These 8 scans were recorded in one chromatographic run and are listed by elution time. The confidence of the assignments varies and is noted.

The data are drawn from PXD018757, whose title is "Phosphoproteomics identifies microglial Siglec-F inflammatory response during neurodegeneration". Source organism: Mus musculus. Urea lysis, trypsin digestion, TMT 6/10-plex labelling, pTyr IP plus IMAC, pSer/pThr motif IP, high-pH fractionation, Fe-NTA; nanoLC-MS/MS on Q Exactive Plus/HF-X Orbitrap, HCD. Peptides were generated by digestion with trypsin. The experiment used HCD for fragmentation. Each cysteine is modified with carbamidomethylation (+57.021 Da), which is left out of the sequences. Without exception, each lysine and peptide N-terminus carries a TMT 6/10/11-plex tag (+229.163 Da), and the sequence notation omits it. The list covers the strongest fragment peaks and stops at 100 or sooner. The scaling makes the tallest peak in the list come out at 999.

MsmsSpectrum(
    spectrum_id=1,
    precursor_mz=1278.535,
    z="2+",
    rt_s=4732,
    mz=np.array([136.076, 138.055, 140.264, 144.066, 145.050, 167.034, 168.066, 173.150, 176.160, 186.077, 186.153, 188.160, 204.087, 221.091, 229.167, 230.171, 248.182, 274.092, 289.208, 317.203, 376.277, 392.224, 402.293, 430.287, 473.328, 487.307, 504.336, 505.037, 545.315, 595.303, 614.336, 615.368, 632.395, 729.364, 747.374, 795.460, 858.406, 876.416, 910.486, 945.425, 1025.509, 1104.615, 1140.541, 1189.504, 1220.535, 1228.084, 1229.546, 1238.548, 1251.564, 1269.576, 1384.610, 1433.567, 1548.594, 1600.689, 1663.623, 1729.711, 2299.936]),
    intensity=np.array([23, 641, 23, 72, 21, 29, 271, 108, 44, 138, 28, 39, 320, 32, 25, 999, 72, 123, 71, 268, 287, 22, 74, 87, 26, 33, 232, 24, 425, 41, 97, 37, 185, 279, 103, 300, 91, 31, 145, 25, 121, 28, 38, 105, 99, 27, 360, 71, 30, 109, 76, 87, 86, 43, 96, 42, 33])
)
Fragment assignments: 376.277 y1 +K, 504.336 y2 +Q, 632.395 y3 +Q, 795.460 y4 +Y, 910.486 y5 +D, 1025.509 y6 +D, 1140.541 y7 +D, 1269.576 y8 +E, 1384.610 y9 +D, 317.203 b1 +S, 430.287 b2 +L, 545.315 b3 +D, 747.374 b5 +SD, 876.416 b6 +E, 487.307 y2-NH3, 615.368 y3-NH3, 1251.564 y8-H2O, 614.336 b4-H2O, 729.364 b5-H2O, 858.406 b6-H2O, 1189.504 b9-H3PO4, 1433.567 b11-H3PO4, 1548.594 b12-H3PO4, 1663.623 b13-H3PO4, 289.208 a1, 402.293 a2, 1229.546 prec-H3PO4++, 136.076 Y immonium, 230.171 cleaved tag
Proposed sequence: SLDSDES[+79.9663]EDEDDDYQQK, probability 0.60; alternatively SLDS[+79.9663]DESEDEDDDYQQK, probability 0.35
Protein: 28 kDa heat- and acid-stable phosphoprotein (Pdap1, Q3UHX2); Protein positions: 57-73

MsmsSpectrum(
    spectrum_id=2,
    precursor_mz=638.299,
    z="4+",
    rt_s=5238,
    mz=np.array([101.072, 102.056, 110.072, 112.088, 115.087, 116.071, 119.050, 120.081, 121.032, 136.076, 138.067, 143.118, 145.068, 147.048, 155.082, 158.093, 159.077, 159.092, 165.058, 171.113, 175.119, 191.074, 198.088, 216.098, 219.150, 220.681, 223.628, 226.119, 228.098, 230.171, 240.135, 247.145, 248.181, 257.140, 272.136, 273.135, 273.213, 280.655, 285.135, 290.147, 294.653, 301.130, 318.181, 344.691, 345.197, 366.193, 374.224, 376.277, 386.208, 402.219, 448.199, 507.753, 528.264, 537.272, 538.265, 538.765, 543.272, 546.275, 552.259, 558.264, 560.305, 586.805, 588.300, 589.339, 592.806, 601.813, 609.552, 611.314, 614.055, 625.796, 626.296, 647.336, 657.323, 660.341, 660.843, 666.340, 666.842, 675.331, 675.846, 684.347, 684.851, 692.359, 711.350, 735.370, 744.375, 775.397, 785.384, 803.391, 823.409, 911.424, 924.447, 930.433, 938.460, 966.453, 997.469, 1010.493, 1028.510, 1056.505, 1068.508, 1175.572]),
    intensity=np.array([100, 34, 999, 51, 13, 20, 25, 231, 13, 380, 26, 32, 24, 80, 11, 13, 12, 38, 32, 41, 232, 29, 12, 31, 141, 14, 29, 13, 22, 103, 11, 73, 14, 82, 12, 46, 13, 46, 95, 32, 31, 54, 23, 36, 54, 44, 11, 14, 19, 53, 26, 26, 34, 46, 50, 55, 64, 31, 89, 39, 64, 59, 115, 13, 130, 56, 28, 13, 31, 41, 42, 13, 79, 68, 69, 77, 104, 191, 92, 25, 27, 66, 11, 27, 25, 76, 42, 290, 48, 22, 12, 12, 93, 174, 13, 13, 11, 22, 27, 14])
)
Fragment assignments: 175.119 y1 +R, 290.147 y2 +D, 223.628 y3++ +R, 344.691 y5++ +IE, 345.197 b1 +D, 402.219 b2 +G, 588.300 b3 +W, 675.331 b4 +S, 803.391 b5 +Q, 966.453 b6 +Y, 552.259 b7++ +H, 625.796 b8++ +F, 158.093 y1-NH3, 272.136 y2-H2O, 558.264 y4-NH3, 386.208 y6-H3PO4++, 601.813 y11-H3PO4++, 657.323 b4-H2O, 785.384 b5-H2O, 374.224 a2, 560.305 a3, 647.336 a4, 775.397 a5, 938.460 a6, 143.118 VA-CO internal, 159.077 AS internal, 171.113 VA internal, 198.088 SQ-H2O internal, 216.098 SQ internal, 219.150 FV-CO internal, 247.145 FV internal, 257.140 HF-CO internal, 273.135 YH-CO internal, 285.135 HF internal, 301.130 YH internal, 318.181 FVA internal, 448.199 YHF internal, 101.072 Q immonium, 102.056 E immonium, 110.072 H immonium, 112.088 R-NH3 immonium, 120.081 F immonium, 136.076 Y immonium, 159.092 W immonium, 230.171 cleaved tag, 626.296 b8++ M+1
Proposed sequence: DGWSQYHFVASSST[+79.9663]IERDR, probability 0.50; alternatively DGWSQYHFVASSS[+79.9663]TIERDR, probability 0.15; alternatively DGWSQYHFVASS[+79.9663]STIERDR, probability 0.15; alternatively DGWSQYHFVAS[+79.9663]SSTIERDR, probability 0.15
Protein: Catenin delta-2 (Ctnnd2, O35927); Protein positions: 1051-1069

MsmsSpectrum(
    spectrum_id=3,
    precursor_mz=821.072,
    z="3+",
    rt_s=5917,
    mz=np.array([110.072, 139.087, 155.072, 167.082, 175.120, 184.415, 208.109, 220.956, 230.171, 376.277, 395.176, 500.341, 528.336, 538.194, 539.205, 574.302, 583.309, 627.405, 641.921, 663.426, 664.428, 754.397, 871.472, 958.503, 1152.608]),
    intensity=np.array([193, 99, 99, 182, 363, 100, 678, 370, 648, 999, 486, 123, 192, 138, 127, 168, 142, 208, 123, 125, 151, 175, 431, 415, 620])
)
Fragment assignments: 175.120 y1 +R, 754.397 y7, 1152.608 y11, 528.336 b4, 627.405 b5 +V, 871.472 b7 +ED, 958.503 b8 +S, 500.341 a4, 110.072 H immonium, 230.171 cleaved tag
Proposed sequence: LGGAVEDSSS[+79.9663]PPSTLNLSGAHR, probability 0.70; alternatively LGGAVEDSS[+79.9663]SPPSTLNLSGAHR, probability 0.10

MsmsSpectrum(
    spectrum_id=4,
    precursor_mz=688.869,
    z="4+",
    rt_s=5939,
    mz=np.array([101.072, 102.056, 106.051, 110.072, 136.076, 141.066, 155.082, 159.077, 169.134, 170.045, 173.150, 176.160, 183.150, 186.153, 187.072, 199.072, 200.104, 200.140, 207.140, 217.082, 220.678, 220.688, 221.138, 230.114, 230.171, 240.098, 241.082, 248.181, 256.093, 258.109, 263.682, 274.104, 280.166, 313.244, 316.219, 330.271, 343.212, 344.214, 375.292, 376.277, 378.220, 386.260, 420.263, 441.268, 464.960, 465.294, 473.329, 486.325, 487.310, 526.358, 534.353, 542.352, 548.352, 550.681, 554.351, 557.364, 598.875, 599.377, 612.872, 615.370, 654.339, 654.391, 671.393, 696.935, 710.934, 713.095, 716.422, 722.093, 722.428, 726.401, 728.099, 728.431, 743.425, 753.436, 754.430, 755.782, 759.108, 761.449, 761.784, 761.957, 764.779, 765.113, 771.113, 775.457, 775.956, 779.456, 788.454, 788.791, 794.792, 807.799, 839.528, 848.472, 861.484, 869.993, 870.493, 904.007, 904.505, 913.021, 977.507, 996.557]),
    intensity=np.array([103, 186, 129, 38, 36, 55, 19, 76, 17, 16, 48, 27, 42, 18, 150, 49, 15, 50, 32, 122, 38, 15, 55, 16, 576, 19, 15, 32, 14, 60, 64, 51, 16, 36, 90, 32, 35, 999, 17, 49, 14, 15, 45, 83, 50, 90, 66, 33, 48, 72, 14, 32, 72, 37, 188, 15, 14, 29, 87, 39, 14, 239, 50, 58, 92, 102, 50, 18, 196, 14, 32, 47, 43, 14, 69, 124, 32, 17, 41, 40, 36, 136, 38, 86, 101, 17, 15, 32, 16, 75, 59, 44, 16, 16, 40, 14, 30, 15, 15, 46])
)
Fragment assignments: 106.051 y1 +S, 848.472 y6, 977.507 y7 +E, 344.214 b1 +N, 441.268 b2 +P, 554.351 b3 +L, 548.352 b6++ +PSK, 612.872 b7++ +E, 217.082 y2-H2O, 274.104 y3-H2O, 654.391 b8-H3PO4++, 710.934 b9-H3PO4++, 775.457 b10-H3PO4++, 904.007 b12-H3PO4++, 316.219 a1, 526.358 a3, 240.098 AGE-H2O internal, 258.109 AGE internal, 542.352 PSK internal, 557.364 KQA internal, 615.370 QEK internal, 671.393 PSKE internal, 743.425 QEKQ internal, 101.072 Q immonium, 102.056 E immonium, 230.171 cleaved tag, 775.956 b10-H3PO4++ M+1, 904.505 b12-H3PO4++ M+1
Proposed sequence: NPLPSKET[+79.9663]IEQEKQAGES, probability 0.98
Mods: phosphorylation on T8; Share of listed intensity explained: 55%; Protein: Thymosin beta-4 (Tmsb4x, P20065); Protein positions: 33-50

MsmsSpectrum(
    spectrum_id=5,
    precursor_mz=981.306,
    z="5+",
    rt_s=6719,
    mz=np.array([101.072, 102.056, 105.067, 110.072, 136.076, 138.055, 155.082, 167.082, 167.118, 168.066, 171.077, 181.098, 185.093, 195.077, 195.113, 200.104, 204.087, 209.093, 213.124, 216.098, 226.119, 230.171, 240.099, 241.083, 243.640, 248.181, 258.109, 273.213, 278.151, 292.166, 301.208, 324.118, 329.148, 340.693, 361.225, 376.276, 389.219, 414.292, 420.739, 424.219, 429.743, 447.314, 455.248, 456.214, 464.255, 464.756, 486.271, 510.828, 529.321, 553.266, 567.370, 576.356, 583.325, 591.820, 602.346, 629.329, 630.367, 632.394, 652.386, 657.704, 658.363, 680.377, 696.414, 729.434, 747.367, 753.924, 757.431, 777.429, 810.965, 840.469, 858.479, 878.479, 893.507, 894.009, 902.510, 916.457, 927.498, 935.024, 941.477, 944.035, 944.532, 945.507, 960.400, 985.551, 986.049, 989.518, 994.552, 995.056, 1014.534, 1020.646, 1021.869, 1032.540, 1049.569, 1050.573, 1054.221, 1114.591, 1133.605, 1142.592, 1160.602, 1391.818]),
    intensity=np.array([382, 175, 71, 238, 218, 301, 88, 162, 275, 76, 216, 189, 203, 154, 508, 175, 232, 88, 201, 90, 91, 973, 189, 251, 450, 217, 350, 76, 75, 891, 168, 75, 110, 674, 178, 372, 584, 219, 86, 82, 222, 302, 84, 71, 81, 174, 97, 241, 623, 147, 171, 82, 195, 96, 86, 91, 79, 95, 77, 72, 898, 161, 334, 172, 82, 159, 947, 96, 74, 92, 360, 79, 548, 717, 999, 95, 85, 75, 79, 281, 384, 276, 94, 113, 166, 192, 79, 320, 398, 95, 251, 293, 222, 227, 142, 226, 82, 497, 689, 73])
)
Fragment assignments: 376.276 y1 +K, 447.314 y2 +A, 576.356 y3 +E, 1020.646 y5 +SK, 510.828 y5++, 567.370 y6++ +L, 1391.818 y8 +EE, 696.414 y8++, 753.924 y9++ +D, 902.510 y12++ +PSL, 301.208 b1 +A, 414.292 b2 +L, 529.321 b3 +D, 658.363 b4 +E, 757.431 b5 +V, 858.479 b6 +T, 945.507 b7 +S, 1032.540 b8 +S, 1160.602 b9 +Q, 893.507 y12-H2O++, 944.035 y13-H3PO4++, 994.552 y14-H3PO4++, 840.469 b6-H2O, 927.498 b7-H2O, 1014.534 b8-H2O, 1142.592 b9-H2O, 273.213 a1, 630.367 a4, 729.434 a5, 167.082 PS-H2O internal, 167.118 PP-CO internal, 185.093 PS internal, 195.113 PP internal, 200.104 AQ internal, 216.098 SQ internal, 226.119 QP internal, 240.099 QE-H2O internal, 258.109 QE internal, 292.166 PPP internal, 329.148 QEA internal, 389.219 PPPP internal, 424.219 PPTQ internal, 486.271 PPPPP internal, 553.266 PPTQE internal, 583.325 PPPPPP internal, 101.072 Q immonium, 102.056 E immonium, 230.171 cleaved tag, 894.009 y12-H2O++ M+1, 944.532 y13-H3PO4++ M+1
Proposed sequence: ALDEVTSSQPPPPPPPPPPTQEAQETT[+79.9663]PSLDEELSKEAK, probability 0.75; alternatively ALDEVTSSQPPPPPPPPPPTQEAQETTPS[+79.9663]LDEELSKEAK, probability 0.15
Protein: Drebrin (Dbn1, Q9QXS6); Protein positions: 403-441

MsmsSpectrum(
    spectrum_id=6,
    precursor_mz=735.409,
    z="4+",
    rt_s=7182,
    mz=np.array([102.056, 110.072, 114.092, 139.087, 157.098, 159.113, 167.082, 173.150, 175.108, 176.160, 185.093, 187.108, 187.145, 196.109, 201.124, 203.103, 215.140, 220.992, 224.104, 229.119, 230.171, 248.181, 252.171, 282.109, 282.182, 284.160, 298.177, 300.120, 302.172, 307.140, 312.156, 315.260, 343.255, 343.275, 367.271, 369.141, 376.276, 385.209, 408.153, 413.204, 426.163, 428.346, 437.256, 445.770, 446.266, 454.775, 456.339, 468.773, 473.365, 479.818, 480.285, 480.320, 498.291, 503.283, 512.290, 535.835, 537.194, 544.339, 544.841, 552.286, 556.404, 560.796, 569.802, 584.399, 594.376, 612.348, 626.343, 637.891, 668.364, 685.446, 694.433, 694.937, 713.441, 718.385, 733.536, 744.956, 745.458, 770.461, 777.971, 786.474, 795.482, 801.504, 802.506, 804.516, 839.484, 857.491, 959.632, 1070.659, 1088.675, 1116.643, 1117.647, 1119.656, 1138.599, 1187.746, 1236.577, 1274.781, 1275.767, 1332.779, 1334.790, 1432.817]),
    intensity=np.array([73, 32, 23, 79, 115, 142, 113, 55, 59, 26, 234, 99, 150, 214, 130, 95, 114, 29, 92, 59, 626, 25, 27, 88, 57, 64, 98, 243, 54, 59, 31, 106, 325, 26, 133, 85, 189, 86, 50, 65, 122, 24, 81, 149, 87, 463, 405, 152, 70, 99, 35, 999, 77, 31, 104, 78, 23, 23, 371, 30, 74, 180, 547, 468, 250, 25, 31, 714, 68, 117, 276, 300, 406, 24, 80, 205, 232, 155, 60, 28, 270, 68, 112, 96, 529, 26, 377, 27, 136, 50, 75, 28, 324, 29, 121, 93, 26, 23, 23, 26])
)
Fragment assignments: 376.276 y1 +K, 733.536 y2 +K, 367.271 y2++, 959.632 y4 +PE, 480.320 y4++, 1088.675 y5 +E, 544.841 y5++, 1187.746 y6 +V, 594.376 y6++, 1274.781 y7 +S, 637.891 y7++, 694.433 y8++ +L, 744.956 y9++ +T, 795.482 y10++ +T, 343.255 b1 +L, 456.339 b2 +L, 584.399 b3 +Q, 713.441 b4 +E, 770.461 b5 +G, 1236.577 b9, 1070.659 y5-H2O, 535.835 y5-H2O++, 786.474 y10-H2O++, 839.484 b6-H3PO4, 1138.599 b9-H3PO4, 315.260 a1, 428.346 a2, 556.404 a3, 685.446 a4, 157.098 PS-CO internal, 159.113 SV-CO internal, 167.082 PS-H2O internal, 175.108 TT-CO internal, 185.093 PS internal, 187.108 SV internal, 187.145 IT-CO internal, 201.124 LS internal, 203.103 TT internal, 215.140 IT internal, 229.119 DI internal, 282.109 PSD-H2O internal, 284.160 TLS-H2O internal, 300.120 PSD internal, 302.172 TLS internal, 413.204 PSDI internal, 102.056 E immonium, 230.171 cleaved tag, 694.937 y8++ M+1, 745.458 y9++ M+1
Proposed sequence: LLQEGS[+79.9663]PSDITTLSVEPEKK, probability 0.90; alternatively LLQEGSPS[+79.9663]DITTLSVEPEKK, probability 0.10
Mods: phosphorylation on S6; Share of listed intensity explained: 72%; Protein: Nuclear receptor coactivator 1 (Ncoa1, P70365); Protein positions: 697-716

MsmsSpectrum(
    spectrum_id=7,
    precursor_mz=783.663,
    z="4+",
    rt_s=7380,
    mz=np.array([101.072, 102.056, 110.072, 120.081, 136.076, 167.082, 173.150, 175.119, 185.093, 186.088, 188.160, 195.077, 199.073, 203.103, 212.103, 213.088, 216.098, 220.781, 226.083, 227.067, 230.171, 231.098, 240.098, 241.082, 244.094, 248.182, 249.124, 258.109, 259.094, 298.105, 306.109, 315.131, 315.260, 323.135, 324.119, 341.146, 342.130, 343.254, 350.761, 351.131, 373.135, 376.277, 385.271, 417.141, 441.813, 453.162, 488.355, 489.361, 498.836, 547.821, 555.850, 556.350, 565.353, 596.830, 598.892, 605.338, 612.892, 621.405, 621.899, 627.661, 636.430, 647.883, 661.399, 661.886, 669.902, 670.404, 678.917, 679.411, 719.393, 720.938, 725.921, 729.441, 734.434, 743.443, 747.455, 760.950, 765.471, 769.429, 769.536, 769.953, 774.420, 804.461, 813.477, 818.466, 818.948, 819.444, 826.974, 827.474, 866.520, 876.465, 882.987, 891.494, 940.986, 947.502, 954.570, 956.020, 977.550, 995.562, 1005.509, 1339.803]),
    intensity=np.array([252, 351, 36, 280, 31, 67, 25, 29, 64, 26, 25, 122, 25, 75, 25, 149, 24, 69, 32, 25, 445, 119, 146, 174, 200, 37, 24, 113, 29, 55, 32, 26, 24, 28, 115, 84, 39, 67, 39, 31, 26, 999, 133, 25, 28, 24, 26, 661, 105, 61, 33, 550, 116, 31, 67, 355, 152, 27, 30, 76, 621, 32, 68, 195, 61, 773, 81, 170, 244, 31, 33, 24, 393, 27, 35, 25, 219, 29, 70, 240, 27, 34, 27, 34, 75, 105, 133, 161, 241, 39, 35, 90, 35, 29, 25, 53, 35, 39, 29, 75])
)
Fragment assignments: 376.277 y1 +K, 489.361 y2 +L, 636.430 y3 +F, 765.471 y4 +E, 866.520 y5 +T, 995.562 y6 +E, 343.254 b1 +L, 350.761 b2++ +K, 547.821 b5++ +S[+79.9663]LN, 605.338 b6++ +D, 661.886 b7++ +L, 719.393 b8++ +D, 818.948 b10++ +QA, 747.455 y4-H2O, 977.550 y6-H2O, 769.536 b3-H3PO4, 385.271 b3-H3PO4++, 441.813 b4-H3PO4++, 498.836 b5-H3PO4++, 556.350 b6-H3PO4++, 596.830 b6-NH3++, 612.892 b7-H3PO4++, 1339.803 b8-H3PO4, 670.404 b8-H3PO4++, 734.434 b9-H3PO4++, 774.420 b9-H2O++, 769.953 b10-H3PO4++, 826.974 b11-H3PO4++, 891.494 b12-H3PO4++, 956.020 b13-H3PO4++, 315.260 a1, 186.088 AN internal, 203.103 ET-CO internal, 213.088 ET-H2O internal, 216.098 DQ-CO internal, 231.098 ET internal, 240.098 EQ-H2O internal, 241.082 EE-H2O internal, 244.094 DQ internal, 258.109 EQ internal, 259.094 EE internal, 315.131 DQA internal, 373.135 NEE internal, 101.072 Q immonium, 102.056 E immonium, 120.081 F immonium, 230.171 cleaved tag, 819.444 b10++ M+1, 827.474 b11-H3PO4++ M+1
Proposed sequence: LKS[+79.9663]LNDLDQANEEQETEFLK, probability 0.99
Mods: phosphorylation on S3; Share of listed intensity explained: 80%; Protein: Janus kinase and microtubule interacting protein 2 (Jakmip2, D3YXK0); Protein positions: 374-393

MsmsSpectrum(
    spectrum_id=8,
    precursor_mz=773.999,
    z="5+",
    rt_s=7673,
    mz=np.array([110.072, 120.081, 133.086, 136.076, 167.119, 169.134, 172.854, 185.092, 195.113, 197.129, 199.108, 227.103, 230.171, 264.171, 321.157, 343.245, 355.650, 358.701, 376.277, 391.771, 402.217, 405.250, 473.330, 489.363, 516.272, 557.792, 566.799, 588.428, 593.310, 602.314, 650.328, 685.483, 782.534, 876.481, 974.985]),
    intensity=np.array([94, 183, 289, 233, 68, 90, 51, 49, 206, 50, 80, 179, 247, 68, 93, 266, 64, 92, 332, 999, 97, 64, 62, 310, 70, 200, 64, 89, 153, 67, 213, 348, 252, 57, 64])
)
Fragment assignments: 376.277 y1 +K, 489.363 y2 +L, 588.428 y3 +V, 685.483 y4 +P, 343.245 y4++, 782.534 y5 +P, 391.771 y5++, 358.701 b4++, 402.217 b5++ +S, 516.272 b7++ +ID, 566.799 b8++ +T, 602.314 b9++ +A, 557.792 b8-H2O++, 593.310 b9-H2O++, 167.119 PP-CO internal, 169.134 PV-CO internal, 195.113 PP internal, 197.129 PV internal, 199.108 PE-CO internal, 227.103 PE internal, 405.250 PPPL internal, 110.072 H immonium, 136.076 Y immonium, 230.171 cleaved tag
Proposed sequence: YSVHSIDTAATSTT[+79.9663]PPGS[+79.9663]PPPPPPLPEPPVLK, probability 0.30; alternatively YSVHSIDTAATS[+79.9663]TTPPGS[+79.9663]PPPPPPLPEPPVLK, probability 0.10; alternatively YSVHSIDTAAT[+79.9663]STTPPGS[+79.9663]PPPPPPLPEPPVLK, probability 0.05; alternatively YSVHSIDTAATST[+79.9663]TPPGS[+79.9663]PPPPPPLPEPPVLK, probability 0.05